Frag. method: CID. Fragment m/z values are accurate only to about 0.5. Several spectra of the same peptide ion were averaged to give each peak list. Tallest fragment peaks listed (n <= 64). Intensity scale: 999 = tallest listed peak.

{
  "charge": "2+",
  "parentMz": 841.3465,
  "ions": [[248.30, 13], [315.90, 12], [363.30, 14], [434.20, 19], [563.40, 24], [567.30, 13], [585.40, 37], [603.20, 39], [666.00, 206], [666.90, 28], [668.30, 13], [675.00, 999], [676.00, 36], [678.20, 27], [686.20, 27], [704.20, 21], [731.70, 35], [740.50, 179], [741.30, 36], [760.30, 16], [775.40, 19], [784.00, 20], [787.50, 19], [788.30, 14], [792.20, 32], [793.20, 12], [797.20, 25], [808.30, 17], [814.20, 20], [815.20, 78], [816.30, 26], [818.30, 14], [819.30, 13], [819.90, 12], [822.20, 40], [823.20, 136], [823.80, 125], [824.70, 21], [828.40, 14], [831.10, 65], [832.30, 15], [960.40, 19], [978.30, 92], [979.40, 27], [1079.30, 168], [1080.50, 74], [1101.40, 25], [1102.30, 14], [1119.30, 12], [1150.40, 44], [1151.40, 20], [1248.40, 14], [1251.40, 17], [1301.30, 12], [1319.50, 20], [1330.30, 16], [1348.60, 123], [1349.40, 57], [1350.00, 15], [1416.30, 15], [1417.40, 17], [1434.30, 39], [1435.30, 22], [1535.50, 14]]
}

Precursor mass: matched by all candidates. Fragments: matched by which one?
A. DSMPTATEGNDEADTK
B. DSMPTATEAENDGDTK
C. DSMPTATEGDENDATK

Answer: A
Matched b and y ions stand at 21 for A, 15 for B and 16 for C.

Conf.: almost certain
Labelled peaks: 603.20 [b6]; 666.00 [y13-H2O++]; 675.00 [y13++]; 678.20 [y6]; 686.20 [b7-H2O]; 704.20 [b7]; 740.50 [y14++]; 792.20 [y7]; 793.20 [y7 M+1]; 815.20 [b8-H2O]; 816.30 [b8-H2O M+1]; 978.30 [y9]; 979.40 [y9 M+1]; 1079.30 [y10]; 1080.50 [y10 M+1]; 1101.40 [b11-H2O]; 1119.30 [b11]; 1150.40 [y11]; 1151.40 [y11 M+1]; 1248.40 [b12]; 1319.50 [b13]; 1348.60 [y13]; 1349.40 [y13 M+1]; 1434.30 [b14]; 1435.30 [b14 M+1]; 1535.50 [b15]